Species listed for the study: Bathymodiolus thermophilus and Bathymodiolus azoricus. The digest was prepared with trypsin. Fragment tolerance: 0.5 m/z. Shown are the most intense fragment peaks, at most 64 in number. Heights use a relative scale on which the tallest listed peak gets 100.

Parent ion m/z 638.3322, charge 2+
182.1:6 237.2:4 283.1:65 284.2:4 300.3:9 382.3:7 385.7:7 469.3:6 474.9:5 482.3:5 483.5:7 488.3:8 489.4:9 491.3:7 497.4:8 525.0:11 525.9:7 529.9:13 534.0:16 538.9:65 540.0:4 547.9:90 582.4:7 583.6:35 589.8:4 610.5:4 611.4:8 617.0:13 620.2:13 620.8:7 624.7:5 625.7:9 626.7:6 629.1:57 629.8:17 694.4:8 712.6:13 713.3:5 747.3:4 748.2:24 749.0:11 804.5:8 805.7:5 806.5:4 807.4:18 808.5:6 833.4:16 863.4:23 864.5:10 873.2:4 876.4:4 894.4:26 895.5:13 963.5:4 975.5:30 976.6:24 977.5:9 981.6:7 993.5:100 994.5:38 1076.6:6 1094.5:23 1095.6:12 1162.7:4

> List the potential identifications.
IGELGSHLSVTY
Confidence: high

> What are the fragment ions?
{"182.1": "y1", "283.1": "y2", "382.3": "y3", "469.3": "y4", "582.4": "y5", "863.4": "y8", "1162.7": "y11", "300.3": "b3", "694.4": "b7", "807.4": "b8", "894.4": "b9", "993.5": "b10", "497.4": "b10^2", "1094.5": "b11", "547.9": "b11^2", "876.4": "b9-H2O", "975.5": "b10-H2O", "1076.6": "b11-H2O", "629.1": "prec-H2O^2", "808.5": "b8 M+1", "864.5": "y8 M+1", "895.5": "b9 M+1", "994.5": "b10 M+1", "1095.6": "b11 M+1"}

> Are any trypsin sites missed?
No, none.

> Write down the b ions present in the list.
b3, b7, b8, b9, b10 and b11.

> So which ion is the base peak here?
It is b10 at m/z 993.5: the first 10 residues (IGELGSHLSV), charge 1+.

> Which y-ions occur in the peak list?
y1, y2, y3, y4, y5, y8 and y11.